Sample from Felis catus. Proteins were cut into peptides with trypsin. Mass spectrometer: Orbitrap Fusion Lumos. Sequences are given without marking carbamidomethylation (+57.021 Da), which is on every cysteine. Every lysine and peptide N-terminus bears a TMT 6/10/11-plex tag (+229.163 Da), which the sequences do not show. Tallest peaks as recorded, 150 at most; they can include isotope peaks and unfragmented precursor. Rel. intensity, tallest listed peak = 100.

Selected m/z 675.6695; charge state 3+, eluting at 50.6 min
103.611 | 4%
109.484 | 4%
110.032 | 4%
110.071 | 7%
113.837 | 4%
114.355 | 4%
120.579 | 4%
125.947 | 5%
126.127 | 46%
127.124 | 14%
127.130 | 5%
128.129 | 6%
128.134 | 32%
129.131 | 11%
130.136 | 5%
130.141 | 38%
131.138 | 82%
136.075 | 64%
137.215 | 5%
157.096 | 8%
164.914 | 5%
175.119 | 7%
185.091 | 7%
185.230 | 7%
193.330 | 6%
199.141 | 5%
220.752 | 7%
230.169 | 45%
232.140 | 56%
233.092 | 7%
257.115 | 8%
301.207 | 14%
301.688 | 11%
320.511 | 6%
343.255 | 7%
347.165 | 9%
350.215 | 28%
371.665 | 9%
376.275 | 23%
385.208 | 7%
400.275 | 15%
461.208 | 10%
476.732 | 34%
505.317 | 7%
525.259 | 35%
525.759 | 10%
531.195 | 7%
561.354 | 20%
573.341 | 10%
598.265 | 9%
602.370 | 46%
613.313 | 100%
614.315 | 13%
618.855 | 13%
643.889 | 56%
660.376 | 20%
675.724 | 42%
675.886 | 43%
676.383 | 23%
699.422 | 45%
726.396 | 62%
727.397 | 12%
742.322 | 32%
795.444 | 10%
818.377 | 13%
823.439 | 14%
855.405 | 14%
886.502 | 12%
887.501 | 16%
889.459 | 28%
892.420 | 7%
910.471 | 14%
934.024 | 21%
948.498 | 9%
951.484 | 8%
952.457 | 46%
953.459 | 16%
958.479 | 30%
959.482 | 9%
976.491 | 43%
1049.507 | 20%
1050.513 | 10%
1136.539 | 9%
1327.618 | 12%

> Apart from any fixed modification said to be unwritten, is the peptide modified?
Yes. What should be reported: deamidation on N16.

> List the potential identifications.
1. NGPDIYSPPLGSHGGN(deam)GR [0.99]

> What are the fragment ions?
| m/z | ion |
|---|---|
| 613.313 | b4 |
| 131.138 | tag reporter |
| 136.075 | Imm-Y |
| 726.396 | b5 |
| 232.140 | y2 |
| 952.457 | y10 |
| 126.127 | tag reporter |
| 230.169 | whole tag |
| 976.491 | b7 |
| 130.141 | tag reporter |
| 525.259 | y11^2+ |
| 476.732 | y10^2+ |
| 128.134 | tag reporter |
| 742.322 | y8 |
| 958.479 | b7-H2O |
| 889.459 | b6 |
| 1049.507 | y11 |
| 953.459 | y10 iso1 |
| 855.405 | y9 |
| 127.124 | tag reporter |
| 614.315 | b4 iso1 |
| 727.397 | b5 iso1 |
| 129.131 | tag reporter |
| 525.759 | y11^2+ iso1 |
| 1050.513 | y11 iso1 |
| 461.208 | y5 |
| 598.265 | y6 |
| 371.665 | y8^2+ |
| 347.165 | y3 |
| 959.482 | b7-H2O iso1 |
| 948.498 | a7 |
| 1136.539 | y12 |
| 157.096 | internal SP-CO |
| 110.071 | Imm-H |
| 185.091 | internal SP |
| 175.119 | y1 |
| 128.129 | tag reporter |
| 130.136 | tag reporter |
| 127.130 | tag reporter |